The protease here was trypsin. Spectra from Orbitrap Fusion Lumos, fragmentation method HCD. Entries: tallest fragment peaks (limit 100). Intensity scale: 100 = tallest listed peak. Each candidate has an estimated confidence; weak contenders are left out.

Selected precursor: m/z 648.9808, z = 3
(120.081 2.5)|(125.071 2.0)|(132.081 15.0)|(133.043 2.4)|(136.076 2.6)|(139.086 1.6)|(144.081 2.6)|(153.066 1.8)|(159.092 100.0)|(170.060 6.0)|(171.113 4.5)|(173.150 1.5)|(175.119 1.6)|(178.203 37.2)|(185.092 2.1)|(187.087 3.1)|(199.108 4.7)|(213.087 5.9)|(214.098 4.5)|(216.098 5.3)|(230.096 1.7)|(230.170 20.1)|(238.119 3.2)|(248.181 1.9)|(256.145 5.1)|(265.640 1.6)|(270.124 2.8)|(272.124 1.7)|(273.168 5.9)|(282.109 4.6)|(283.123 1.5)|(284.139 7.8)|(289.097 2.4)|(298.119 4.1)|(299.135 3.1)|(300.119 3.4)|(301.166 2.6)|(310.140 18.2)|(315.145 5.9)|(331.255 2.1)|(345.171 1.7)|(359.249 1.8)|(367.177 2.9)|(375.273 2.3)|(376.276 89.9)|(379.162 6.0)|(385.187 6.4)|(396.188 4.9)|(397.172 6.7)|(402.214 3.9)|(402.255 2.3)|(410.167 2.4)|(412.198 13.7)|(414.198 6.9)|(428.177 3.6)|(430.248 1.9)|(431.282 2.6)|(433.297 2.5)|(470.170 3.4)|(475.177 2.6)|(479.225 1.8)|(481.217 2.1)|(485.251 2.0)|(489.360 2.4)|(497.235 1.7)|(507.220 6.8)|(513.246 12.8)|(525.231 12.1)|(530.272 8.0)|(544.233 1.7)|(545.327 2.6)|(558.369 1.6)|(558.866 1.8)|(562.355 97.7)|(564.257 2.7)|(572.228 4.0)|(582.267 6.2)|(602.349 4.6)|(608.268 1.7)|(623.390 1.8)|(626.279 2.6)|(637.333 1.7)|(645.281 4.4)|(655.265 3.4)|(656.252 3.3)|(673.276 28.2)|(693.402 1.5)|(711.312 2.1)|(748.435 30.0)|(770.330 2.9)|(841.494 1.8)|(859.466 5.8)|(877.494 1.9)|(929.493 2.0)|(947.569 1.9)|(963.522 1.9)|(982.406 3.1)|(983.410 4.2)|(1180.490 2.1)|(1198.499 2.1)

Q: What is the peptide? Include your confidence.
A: TPWQC(+57.02)PPDSQWWK(+229.16)
Probability correct: 0.99

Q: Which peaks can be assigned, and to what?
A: 133.043 -> imm. C(cam) | 159.092 -> imm. W | 171.113 -> a2 | 185.092 -> int. PD-CO | 199.108 -> b2 | 213.087 -> int. PD | 216.098 -> int. SQ | 230.170 -> tag ion | 256.145 -> int. PW-CO | 273.168 -> y2-NH3++ | 282.109 -> int. PDS-H2O | 284.139 -> int. PW | 289.097 -> int. QC(+57.02) | 300.119 -> int. PDS | 310.140 -> int. PPD | 315.145 -> int. WQ | 359.249 -> y1-NH3 | 367.177 -> b3-H2O | 376.276 -> y1 | 385.187 -> b3 | 397.172 -> int. PPDS | 412.198 -> int. PWQ | 428.177 -> int. PDSQ | 470.170 -> int. C(+57.02)PPD | 475.177 -> int. WQC(+57.02) | 485.251 -> a4 | 513.246 -> b4 | 525.231 -> int. PPDSQ | 545.327 -> y2-NH3 | 562.355 -> y2 | 572.228 -> int. PWQC(+57.02) | 645.281 -> a5 | 655.265 -> b5-H2O | 656.252 -> b5-NH3 | 673.276 -> b5 | 711.312 -> int. PPDSQW | 748.435 -> y3 | 770.330 -> b6 | 859.466 -> y4-NH3 | 963.522 -> y5 | 982.406 -> b8